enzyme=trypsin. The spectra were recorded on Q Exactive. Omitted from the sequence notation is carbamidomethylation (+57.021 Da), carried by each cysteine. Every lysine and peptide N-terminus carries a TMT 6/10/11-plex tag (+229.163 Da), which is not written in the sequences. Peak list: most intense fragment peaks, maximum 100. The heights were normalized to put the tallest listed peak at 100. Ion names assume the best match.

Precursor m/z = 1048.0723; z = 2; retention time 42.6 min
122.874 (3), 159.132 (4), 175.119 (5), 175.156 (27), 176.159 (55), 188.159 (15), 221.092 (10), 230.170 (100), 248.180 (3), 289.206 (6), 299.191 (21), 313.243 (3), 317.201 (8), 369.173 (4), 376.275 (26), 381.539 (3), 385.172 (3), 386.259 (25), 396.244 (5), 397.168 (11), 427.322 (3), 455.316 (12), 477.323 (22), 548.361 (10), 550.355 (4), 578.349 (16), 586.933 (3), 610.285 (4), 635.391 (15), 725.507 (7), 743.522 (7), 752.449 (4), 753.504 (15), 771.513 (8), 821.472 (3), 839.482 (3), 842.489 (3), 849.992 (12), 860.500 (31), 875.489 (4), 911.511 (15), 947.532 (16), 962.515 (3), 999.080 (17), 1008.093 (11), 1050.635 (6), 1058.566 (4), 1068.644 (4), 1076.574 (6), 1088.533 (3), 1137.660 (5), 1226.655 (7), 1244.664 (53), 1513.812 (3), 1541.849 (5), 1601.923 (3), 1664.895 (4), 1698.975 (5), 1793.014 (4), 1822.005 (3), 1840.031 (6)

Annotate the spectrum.
tag ion: 230.170
y10: 1244.664
y6: 860.500
y1: 376.275
y2: 477.323
precursor-H3PO4++: 999.080
y7: 947.532
y4: 635.391
b3-H3PO4: 753.504
y12++: 849.992
b1: 397.168
y3: 548.361
y10-H2O: 1226.655
b6-H3PO4: 1050.635
y8: 1076.574
b7-H3PO4: 1137.660
y12: 1698.975
b2-H3PO4: 396.244
internal-PKPAE: 752.449
y8-H2O: 1058.566
internal-PAESPQ: 610.285
a1: 369.173
y11: 1601.923
internal-PKPAES: 839.482
y6-H2O: 842.489
internal-PAES: 385.172

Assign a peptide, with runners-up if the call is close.
#1 S(ph)PKPAESPQSATK (confidence 0.99)